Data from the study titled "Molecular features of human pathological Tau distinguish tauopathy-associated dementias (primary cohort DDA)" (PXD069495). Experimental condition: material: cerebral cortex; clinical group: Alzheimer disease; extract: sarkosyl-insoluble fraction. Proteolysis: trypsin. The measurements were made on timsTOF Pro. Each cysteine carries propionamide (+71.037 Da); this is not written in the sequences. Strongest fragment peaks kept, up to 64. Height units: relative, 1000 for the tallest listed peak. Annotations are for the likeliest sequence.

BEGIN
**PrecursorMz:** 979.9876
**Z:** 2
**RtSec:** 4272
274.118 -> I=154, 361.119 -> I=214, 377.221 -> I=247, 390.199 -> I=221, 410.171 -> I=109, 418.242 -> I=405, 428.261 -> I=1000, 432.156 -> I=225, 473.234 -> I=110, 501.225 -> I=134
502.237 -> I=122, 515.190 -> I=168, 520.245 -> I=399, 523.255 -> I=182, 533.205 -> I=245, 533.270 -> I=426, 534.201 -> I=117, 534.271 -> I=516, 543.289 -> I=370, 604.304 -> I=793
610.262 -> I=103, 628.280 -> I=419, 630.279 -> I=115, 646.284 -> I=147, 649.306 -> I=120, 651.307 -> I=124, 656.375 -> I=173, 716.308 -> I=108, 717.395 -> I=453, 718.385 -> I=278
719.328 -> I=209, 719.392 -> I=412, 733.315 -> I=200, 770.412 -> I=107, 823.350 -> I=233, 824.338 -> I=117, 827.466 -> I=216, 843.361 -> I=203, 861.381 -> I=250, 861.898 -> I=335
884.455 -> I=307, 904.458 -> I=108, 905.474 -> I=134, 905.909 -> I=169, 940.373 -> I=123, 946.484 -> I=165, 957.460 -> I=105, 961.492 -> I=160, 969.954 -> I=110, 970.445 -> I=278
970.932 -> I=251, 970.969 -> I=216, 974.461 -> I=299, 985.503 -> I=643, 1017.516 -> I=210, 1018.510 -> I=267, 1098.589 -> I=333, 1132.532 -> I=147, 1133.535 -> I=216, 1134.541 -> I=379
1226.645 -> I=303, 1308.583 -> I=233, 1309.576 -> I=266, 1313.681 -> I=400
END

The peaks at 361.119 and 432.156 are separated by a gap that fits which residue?
Difference 71.037, in line with alanine (A) (residue mass 71.037).

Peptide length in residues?
Number of residues: 18.

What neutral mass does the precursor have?
Subtract 1.00728 from the m/z and multiply the result by 2: 1957.961 Da.

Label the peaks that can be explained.
- b3+, 361.119
- y4+, 428.261
- b4+, 432.156
- b5-H2O+, 515.190
- b5+, 533.205
- y5+, 543.289
- b6-H2O+, 628.280
- b6+, 646.284
- y6+, 656.375
- b7+, 733.315
- y7+, 770.412
- b8-H2O+, 843.361
- b8+, 861.381
- y8+, 884.455
- p-H2O++, 970.969
- b9+, 974.461
- y9+, 985.503
- y10+, 1098.589
- y11+, 1226.645
- y12+, 1313.681

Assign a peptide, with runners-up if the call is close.
- CADATLSQITNNIDPVGR	99%

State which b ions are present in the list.
b3, b4, b5, b6, b7, b8 and b9.

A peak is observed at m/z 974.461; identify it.
That's b9+ at m/z 974.461, in other words the first 9 residues (CADATLSQI), charge 1+.